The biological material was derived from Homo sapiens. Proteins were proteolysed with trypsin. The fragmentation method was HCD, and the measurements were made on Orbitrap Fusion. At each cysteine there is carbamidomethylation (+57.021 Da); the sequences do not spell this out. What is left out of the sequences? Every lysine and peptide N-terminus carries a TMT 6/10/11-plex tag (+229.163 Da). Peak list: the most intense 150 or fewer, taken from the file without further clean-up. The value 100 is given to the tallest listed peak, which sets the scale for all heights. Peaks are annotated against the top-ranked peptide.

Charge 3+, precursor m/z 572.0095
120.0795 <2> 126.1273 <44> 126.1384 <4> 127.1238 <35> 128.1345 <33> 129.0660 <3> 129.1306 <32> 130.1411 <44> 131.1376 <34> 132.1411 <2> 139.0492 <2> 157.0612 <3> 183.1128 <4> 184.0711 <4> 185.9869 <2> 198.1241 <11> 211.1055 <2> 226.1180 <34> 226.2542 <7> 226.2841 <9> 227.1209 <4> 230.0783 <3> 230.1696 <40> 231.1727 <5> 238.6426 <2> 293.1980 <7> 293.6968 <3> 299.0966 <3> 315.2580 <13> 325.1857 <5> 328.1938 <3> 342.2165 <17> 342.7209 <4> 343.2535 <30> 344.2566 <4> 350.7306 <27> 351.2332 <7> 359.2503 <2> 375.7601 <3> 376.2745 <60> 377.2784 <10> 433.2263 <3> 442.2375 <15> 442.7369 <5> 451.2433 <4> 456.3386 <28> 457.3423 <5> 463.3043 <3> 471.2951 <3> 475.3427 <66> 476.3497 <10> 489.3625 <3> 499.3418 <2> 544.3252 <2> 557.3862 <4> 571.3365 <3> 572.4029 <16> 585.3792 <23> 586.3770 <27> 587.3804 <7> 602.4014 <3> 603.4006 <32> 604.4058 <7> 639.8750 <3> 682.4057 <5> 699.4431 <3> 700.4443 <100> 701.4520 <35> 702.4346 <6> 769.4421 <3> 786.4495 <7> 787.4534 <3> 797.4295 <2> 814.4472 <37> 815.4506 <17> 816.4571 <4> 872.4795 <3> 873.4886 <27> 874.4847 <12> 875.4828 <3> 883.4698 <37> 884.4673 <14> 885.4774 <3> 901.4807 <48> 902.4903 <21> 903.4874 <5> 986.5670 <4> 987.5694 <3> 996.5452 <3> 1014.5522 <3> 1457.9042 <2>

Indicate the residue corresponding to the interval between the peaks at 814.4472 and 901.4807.
Peak-to-peak difference 87.0335; matches serine (S), residue mass 87.0320.

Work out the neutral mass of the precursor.
The calculation (m/z − 1.00728) × 3 returns 1713.007 Da.

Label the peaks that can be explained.
376.2745 is y1 | 475.3427 is y2 | 603.4006 is y3 | 350.7306 is y4^2+ | 343.2535 is b1 | 456.3386 is b2 | 585.3792 is b3 | 814.4472 is b5 | 901.4807 is b6 | 359.2503 is y1-NH3 | 586.3770 is y3-NH3 | 342.2165 is y4-NH3^2+ | 797.4295 is b5-NH3 | 883.4698 is b6-H2O | 996.5452 is b7-H2O | 315.2580 is a1 | 557.3862 is a3 | 786.4495 is a5 | 873.4886 is a6 | 198.1241 is internal PQ-CO | 226.1180 is internal PQ | 230.0783 is internal DN | 325.1857 is internal PQV | 230.1696 is tag ion | 126.1273 is tag reporter | 127.1238 is tag reporter | 128.1345 is tag reporter | 129.1306 is tag reporter | 130.1411 is tag reporter | 131.1376 is tag reporter | 132.1411 is tag reporter M+1 | 227.1209 is internal PQ M+1 | 231.1727 is tag ion M+1 | 342.7209 is y4-NH3^2+ M+1 | 344.2566 is b1 M+1 | 351.2332 is y4^2+ M+1 | 377.2784 is y1 M+1 | 457.3423 is b2 M+1 | 476.3497 is y2 M+1 | 587.3804 is y3-NH3 M+1 | 604.4058 is y3 M+1 | 787.4534 is a5 M+1 | 815.4506 is b5 M+1 | 816.4571 is b5 M+2 | 874.4847 is a6 M+1 | 875.4828 is a6 M+2 | 884.4673 is b6-H2O M+1 | 885.4774 is b6-H2O M+2 | 902.4903 is b6 M+1 | 903.4874 is b6 M+2

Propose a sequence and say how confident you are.
ILEDNSIPQVK
Probability correct: 99%

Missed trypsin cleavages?
The peptide contains none.

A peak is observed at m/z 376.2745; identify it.
At m/z 376.2745 the ion is y1, which denotes the last residue (K), charge 1+.

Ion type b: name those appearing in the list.
b1, b2, b3, b5 and b6.

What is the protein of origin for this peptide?
Pyruvate dehydrogenase E1 component subunit beta, mitochondrial (PDHB, P11177), residues 337 to 347.